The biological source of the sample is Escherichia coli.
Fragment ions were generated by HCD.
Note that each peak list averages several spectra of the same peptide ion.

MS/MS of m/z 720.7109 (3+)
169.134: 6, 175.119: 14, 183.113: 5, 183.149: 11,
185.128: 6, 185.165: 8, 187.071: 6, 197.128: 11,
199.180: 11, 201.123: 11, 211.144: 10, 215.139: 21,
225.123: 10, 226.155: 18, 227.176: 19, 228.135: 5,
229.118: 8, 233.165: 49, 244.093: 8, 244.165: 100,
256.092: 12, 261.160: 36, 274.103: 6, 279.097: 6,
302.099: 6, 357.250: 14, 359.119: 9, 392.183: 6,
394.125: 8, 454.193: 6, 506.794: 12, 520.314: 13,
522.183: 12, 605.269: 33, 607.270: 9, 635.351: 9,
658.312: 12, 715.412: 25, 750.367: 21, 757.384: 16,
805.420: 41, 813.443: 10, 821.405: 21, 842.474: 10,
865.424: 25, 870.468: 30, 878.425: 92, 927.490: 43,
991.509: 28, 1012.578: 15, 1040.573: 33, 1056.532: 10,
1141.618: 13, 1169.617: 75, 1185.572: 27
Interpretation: GSELDRVLGLELGADDYLPK - 0.99
Formula: C95H154N24O33 | Matched intensity: 61% | Source protein: Transcriptional regulatory protein CpxR (cpxR, P0AE88) | Protein positions: 81-100
Identified fragments: 244.165: y_2, 357.250: y_3, 520.314: y_4, 750.367: y_6, 821.405: y_7, 878.425: y_8, 991.509: y_9, 274.103: b_3, 658.312: b_6, 757.384: b_7, 870.468: b_8, 927.490: b_9, 1040.573: b_10, 1169.617: b_11, 226.155: y_2-H2O, 256.092: b_3-H2O, 842.474: a_8, 1012.578: a_10, 1141.618: a_11, 183.149: int(LP-CO), 187.071: int(AD), 201.123: int(LD-CO), 211.144: int(LP), 229.118: int(LD), 244.093: int(GAD), 279.097: int(DY), 302.099: int(ADD), 359.119: int(GADD), 392.183: int(DYL), 394.125: int(DDY)